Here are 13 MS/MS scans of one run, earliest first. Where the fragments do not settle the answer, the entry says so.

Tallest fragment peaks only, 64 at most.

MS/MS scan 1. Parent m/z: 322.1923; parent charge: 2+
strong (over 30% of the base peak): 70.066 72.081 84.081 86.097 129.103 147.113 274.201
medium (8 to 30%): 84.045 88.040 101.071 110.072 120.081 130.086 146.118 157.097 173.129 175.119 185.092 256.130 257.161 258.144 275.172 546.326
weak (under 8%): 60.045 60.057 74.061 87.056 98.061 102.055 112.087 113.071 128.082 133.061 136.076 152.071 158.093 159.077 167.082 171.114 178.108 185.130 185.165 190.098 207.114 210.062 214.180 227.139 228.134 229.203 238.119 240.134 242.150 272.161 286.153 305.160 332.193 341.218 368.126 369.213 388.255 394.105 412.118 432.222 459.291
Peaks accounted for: none made
Shortlist: unassigned

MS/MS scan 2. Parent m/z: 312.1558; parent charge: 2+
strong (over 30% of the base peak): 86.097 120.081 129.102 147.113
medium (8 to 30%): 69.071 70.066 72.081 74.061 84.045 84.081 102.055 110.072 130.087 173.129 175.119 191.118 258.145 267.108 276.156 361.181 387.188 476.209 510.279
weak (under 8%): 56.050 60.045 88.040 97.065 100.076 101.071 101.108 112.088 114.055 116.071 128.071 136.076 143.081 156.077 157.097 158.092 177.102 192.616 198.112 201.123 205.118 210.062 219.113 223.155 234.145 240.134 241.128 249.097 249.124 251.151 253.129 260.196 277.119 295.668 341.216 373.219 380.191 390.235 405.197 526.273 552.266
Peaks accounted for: none made
Shortlist: unassigned

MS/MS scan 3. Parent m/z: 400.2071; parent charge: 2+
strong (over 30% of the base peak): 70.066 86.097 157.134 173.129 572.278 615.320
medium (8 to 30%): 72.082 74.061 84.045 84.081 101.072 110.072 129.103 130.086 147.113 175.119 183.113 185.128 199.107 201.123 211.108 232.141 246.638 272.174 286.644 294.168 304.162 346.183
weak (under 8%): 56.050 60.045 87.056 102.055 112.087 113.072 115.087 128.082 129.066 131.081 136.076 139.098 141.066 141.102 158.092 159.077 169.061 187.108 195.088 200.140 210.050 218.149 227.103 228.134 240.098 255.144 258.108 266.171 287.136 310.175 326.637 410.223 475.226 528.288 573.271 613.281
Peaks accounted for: [(175.119, "y1 +R"), (232.141, "y2 +G"), (346.183, "y3 +N"), (475.226, "y4 +E"), (572.278, "y5 +P"), (286.644, "y5++"), (228.134, "b2 +IN"), (158.092, "y1-NH3"), (211.108, "b2-NH3"), (200.140, "a2"), (70.066, "P immonium"), (84.045, "E-H2O immonium"), (86.097, "L/I immonium"), (87.056, "N immonium"), (102.055, "E immonium"), (112.087, "R-NH3 immonium")]
Shortlist:
1. INPENGR	0.80

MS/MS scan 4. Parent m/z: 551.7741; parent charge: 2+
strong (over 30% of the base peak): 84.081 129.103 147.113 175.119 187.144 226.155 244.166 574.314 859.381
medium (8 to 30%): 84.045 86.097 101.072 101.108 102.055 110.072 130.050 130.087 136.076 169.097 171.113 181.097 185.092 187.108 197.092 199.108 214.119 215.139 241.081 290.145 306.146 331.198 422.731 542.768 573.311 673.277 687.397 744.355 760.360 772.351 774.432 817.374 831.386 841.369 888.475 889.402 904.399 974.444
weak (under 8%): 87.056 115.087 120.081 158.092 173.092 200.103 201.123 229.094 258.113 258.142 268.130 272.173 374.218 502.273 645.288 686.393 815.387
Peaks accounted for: [(147.113, "y1 +K"), (244.166, "y2 +P"), (744.355, "y6"), (815.387, "y7 +A"), (187.108, "b2 +VS"), (859.381, "b8"), (129.103, "y1-H2O"), (130.087, "y1-NH3"), (226.155, "y2-H2O"), (169.097, "b2-H2O"), (841.369, "b8-H2O"), (831.386, "a8"), (542.768, "parent-H2O++"), (84.045, "E-H2O immonium"), (84.081, "K-NH3 immonium"), (101.072, "Q immonium"), (101.108, "K immonium"), (102.055, "E immonium")]
Shortlist:
1. VSTAQQDEPK	0.75

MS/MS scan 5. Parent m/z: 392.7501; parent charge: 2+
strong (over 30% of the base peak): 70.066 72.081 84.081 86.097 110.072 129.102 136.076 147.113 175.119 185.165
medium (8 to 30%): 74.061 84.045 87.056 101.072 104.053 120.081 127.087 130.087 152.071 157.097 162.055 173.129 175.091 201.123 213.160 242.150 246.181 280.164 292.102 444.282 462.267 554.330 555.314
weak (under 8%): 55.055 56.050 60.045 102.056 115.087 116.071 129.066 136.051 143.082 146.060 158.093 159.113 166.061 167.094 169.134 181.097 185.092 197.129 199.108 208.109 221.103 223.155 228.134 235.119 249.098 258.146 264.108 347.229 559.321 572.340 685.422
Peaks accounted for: [(147.113, "y1 +K"), (246.181, "y2 +V"), (347.229, "y3 +T"), (444.282, "y4 +P"), (572.340, "y5 +Q"), (685.422, "y6 +I"), (213.160, "b2 +VI"), (129.102, "y1-H2O"), (130.087, "y1-NH3"), (554.330, "y5-H2O"), (555.314, "y5-NH3"), (185.165, "a2"), (173.129, "TV-CO internal"), (181.097, "PT-H2O internal"), (199.108, "PT internal"), (201.123, "TV internal"), (242.150, "IQ internal"), (70.066, "P immonium"), (72.081, "V immonium"), (74.061, "T immonium"), (84.045, "Q-NH3 immonium"), (84.081, "K-NH3 immonium"), (86.097, "L/I immonium"), (101.072, "Q immonium")]
Shortlist:
1. VIQPTVK	0.95
Mods: none
Bonds covered: 6 of 6
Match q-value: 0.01
Source protein: B box-type domain-containing protein (nhl-2, Q19818)

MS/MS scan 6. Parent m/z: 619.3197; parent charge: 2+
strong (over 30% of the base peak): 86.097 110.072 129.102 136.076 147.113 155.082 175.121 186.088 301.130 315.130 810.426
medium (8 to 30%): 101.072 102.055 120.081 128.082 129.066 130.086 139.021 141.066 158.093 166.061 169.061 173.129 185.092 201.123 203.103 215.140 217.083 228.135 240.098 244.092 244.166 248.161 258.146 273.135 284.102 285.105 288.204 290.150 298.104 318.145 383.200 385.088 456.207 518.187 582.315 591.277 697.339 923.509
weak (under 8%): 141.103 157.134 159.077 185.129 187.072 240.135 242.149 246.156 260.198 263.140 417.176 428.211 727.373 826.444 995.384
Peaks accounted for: [(175.121, "y1 +R"), (288.204, "y2 +L"), (697.339, "y5 +MYD"), (810.426, "y6 +L"), (923.509, "y7 +L"), (187.072, "b2 +GE"), (315.130, "b3 +Q"), (428.211, "b4 +L"), (158.093, "y1-NH3"), (169.061, "b2-H2O"), (298.104, "b3-NH3"), (159.077, "a2"), (86.097, "L/I immonium"), (101.072, "Q immonium"), (102.055, "E immonium"), (136.076, "Y immonium")]
Shortlist:
1. GEQLLMYDLR	0.75

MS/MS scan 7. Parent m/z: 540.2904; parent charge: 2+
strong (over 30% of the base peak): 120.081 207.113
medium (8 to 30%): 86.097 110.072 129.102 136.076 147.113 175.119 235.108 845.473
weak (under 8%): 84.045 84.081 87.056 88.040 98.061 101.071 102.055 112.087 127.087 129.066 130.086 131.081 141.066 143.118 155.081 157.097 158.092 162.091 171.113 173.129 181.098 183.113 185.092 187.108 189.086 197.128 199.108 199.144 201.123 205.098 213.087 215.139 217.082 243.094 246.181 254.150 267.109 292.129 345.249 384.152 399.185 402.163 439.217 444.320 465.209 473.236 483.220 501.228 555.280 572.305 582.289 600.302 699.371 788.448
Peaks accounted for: none made
Shortlist: no confident match

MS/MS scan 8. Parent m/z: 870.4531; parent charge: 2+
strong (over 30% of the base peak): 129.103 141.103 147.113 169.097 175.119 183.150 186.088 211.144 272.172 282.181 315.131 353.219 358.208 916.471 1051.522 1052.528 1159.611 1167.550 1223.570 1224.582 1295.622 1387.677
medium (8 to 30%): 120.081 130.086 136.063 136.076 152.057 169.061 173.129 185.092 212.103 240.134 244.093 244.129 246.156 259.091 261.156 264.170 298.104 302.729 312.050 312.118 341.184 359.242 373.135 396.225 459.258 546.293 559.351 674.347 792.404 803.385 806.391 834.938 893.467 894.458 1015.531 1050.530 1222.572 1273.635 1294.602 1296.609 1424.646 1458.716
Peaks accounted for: none made
Shortlist: no peptide assigned

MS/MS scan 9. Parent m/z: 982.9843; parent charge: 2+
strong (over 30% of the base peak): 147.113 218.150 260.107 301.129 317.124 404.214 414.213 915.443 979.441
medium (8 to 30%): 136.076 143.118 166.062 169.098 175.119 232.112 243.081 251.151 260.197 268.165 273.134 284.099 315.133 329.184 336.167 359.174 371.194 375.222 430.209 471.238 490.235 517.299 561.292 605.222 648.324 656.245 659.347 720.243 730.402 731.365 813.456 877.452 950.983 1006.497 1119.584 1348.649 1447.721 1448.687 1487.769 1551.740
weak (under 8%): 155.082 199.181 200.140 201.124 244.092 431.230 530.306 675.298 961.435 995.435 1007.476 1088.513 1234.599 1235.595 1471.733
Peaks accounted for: none made
Shortlist: unidentified

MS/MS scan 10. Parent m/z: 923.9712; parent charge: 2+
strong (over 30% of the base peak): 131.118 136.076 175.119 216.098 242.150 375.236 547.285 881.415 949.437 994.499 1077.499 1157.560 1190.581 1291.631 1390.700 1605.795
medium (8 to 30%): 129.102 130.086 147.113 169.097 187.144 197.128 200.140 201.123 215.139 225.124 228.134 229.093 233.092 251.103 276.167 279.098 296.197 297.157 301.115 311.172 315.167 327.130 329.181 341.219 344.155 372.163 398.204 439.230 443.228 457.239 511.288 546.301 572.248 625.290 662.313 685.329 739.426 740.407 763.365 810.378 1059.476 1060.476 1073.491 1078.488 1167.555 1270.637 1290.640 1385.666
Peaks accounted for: none made
Shortlist: unassigned

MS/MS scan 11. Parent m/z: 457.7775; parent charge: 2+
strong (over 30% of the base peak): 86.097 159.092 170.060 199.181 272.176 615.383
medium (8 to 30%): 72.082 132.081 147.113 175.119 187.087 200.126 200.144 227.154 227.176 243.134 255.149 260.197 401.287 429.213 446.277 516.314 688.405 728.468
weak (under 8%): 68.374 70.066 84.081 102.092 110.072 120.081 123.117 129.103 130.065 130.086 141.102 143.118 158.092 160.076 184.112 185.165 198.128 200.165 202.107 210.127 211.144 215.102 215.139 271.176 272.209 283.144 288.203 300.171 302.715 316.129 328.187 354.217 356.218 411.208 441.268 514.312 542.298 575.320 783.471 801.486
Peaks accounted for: [(175.119, "y1 +R"), (288.203, "y2 +I"), (401.287, "y3 +L"), (516.314, "y4 +D"), (615.383, "y5 +V"), (728.468, "y6 +I"), (300.171, "b2 +WI"), (158.092, "y1-NH3"), (271.176, "y2-NH3"), (272.176, "a2"), (199.181, "LI-CO internal"), (215.102, "VD internal"), (227.176, "LI internal"), (328.187, "IVD internal"), (441.268, "IVDL internal"), (72.082, "V immonium"), (86.097, "L/I immonium"), (159.092, "W immonium")]
Shortlist:
1. WIVDLIR	0.98
Mods: none
Bonds covered: 6 of 6
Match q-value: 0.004
Source protein: Eukaryotic translation initiation factor 3 subunit E (eif-3.E, O61820)

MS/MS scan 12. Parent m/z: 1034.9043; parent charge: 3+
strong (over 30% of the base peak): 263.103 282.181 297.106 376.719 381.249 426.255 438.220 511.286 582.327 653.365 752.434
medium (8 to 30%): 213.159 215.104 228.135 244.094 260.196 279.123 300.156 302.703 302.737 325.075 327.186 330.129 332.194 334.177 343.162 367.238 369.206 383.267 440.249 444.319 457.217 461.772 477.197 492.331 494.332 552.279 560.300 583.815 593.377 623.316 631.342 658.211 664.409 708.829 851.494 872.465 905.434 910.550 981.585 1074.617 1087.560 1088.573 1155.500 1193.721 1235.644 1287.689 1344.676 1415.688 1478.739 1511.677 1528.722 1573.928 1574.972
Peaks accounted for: none made
Shortlist: unassigned

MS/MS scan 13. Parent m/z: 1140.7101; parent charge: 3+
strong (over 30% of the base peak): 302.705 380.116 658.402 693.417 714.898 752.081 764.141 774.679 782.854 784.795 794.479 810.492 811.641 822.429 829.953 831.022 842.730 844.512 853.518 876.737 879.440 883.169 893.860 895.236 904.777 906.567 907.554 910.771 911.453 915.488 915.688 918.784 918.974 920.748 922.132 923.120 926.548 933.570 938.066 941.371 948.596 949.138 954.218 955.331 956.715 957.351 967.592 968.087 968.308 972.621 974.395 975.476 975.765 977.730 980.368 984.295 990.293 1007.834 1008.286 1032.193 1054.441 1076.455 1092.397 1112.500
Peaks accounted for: none made
Shortlist: no confident match

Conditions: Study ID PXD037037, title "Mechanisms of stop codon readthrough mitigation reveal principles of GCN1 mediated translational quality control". Species in the dataset: Caenorhabditis elegans and Homo sapiens. Cleaved with trypsin. Instrument used: Q Exactive HF. Fragmentation used: HCD.